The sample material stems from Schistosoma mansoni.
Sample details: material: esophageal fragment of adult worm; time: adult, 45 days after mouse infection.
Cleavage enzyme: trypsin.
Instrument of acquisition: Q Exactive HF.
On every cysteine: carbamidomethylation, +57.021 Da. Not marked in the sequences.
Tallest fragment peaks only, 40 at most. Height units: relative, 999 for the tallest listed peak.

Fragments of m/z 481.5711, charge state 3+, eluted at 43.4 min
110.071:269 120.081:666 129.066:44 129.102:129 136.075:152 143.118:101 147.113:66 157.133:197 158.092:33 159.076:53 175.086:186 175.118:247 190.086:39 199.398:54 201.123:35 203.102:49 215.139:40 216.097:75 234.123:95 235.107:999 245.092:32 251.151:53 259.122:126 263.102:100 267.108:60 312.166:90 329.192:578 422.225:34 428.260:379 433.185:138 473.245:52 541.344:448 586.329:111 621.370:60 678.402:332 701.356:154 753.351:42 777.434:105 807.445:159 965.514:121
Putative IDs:
* DFTNSAEHIVPGR (confidence 99%)
Mods: none
Formula: C62H95N19O21
Precursor mass error: -2.4 ppm
Matched intensity: 70%
Annotation: 175.118 is y1; 329.192 is y3; 428.260 is y4; 541.344 is y5; 678.402 is y6; 807.445 is y7; 965.514 is y9; 263.102 is b2; 158.092 is y1-17; 312.166 is y3-17; 245.092 is b2-18; 235.107 is a2; 159.076 is int. SA; 216.097 is int. TN; 251.151 is int. HI; 267.108 is int. EH; 110.071 is imm H; 120.081 is imm F